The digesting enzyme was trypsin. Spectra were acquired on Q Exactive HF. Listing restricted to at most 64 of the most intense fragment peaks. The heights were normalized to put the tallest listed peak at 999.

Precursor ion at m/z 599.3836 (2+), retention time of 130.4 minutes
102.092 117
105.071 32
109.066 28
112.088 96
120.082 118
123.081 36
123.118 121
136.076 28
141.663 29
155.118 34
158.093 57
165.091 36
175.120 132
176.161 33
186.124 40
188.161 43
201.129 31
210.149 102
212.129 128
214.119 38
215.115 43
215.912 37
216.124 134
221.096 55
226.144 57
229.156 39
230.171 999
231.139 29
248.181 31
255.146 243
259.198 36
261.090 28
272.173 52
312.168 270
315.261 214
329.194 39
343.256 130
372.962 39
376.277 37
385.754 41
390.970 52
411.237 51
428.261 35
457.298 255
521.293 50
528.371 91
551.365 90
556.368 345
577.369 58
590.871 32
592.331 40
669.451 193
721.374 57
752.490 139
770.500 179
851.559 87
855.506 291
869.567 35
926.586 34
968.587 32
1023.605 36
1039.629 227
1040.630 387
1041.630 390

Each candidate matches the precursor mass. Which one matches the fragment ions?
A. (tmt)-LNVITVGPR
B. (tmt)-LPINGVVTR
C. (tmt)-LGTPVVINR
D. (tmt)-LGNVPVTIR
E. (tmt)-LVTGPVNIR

The answer is A. Tally of matched b and y ions: 12 for A, 4 for B, 4 for C, 4 for D and 4 for E.

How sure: near certain
Assigned peaks: y1 (175.120); y2 (272.173); y3 (329.194); y4 (428.261); y8 (855.506); b1 (343.256); b2 (457.298); b3 (556.368); b4 (669.451); b5 (770.500); b6 (869.567); b7 (926.586); y1-NH3 (158.093); y2-NH3 (255.146); y3-NH3 (312.168); y4-NH3 (411.237); b5-H2O (752.490); b6-H2O (851.559); a1 (315.261); a3 (528.371); prec-NH3(2+) (590.871); internal NV-CO (186.124); internal NV (214.119); immonium R-NH3 (112.088); intact tag (230.171)